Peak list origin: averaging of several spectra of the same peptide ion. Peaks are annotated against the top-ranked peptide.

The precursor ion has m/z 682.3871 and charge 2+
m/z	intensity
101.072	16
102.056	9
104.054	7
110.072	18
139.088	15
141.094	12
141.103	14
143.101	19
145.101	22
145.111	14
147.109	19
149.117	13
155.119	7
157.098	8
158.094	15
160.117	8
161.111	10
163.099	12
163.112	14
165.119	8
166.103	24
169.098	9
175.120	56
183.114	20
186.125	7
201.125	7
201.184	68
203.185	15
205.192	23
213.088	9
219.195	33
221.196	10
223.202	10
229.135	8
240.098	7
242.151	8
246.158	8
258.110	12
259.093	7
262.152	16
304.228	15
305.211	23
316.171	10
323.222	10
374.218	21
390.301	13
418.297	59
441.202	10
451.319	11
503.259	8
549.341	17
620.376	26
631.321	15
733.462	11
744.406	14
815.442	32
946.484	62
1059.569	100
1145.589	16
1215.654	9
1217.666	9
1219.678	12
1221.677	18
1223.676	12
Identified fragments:
mz,ion
175.120,y1
246.158,y2
374.218,y3
503.259,y4
631.321,y5
744.406,y6
815.442,y7
946.484,y8
418.297,b1
549.341,b2
620.376,b3
733.462,b4
158.094,y1-NH3
229.135,y2-NH3
390.301,a1
316.171,internal MAI
101.072,immonium Q
102.056,immonium E
104.054,immonium M
305.211,cleaved tag
Best candidate: [+304.2054]-LMAIQEQAR (99%)
Monoisotopic mass: 1362.7596 Da
Intensity explained: 37%
Source protein: Exu regulon transcriptional regulator (exuR, P0ACL2)

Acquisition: The sample originates from Escherichia coli. The experiment used HCD for fragmentation.